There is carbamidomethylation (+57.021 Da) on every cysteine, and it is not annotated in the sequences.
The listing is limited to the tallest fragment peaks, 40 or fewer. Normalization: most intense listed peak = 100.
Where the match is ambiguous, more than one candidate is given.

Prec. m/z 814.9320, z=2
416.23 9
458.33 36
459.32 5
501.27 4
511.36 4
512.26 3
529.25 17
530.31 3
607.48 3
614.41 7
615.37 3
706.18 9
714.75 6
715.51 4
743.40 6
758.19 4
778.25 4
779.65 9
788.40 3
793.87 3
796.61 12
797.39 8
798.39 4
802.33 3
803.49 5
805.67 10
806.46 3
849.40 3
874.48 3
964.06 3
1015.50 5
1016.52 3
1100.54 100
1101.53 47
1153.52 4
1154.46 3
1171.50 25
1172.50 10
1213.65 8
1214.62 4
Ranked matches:
- ISSQLPEMEGVPLTK, 99%
Precursor error: +0.2 ppm
Matched intensity: 78%
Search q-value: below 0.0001
Measured neutral mass: 1627.849 Da
Fragment assignments: y_4 = 458.33, y_6 = 614.41, y_7 = 743.40, y_8 = 874.48, y_10 = 1100.54, y_11 = 1213.65, y_11++ = 607.48, b_4 = 416.23, b_5 = 529.25, b_9 = 1015.50, b_11 = 1171.50, b_5-H2O = 511.36, b_11-H2O = 1153.52, a_5 = 501.27, precursor-H2O++ = 805.67, y_4 iso1 = 459.32, b_5 iso1 = 530.31, y_6 iso1 = 615.37, b_9 iso1 = 1016.52, y_10 iso1 = 1101.53, b_11 iso1 = 1172.50, y_11 iso1 = 1214.62

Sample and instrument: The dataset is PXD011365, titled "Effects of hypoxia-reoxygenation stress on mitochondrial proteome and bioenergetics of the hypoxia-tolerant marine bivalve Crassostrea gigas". Source species: Magallana gigas. Digestion was done with trypsin. The fragment scans are low resolution (about ±0.5 m/z).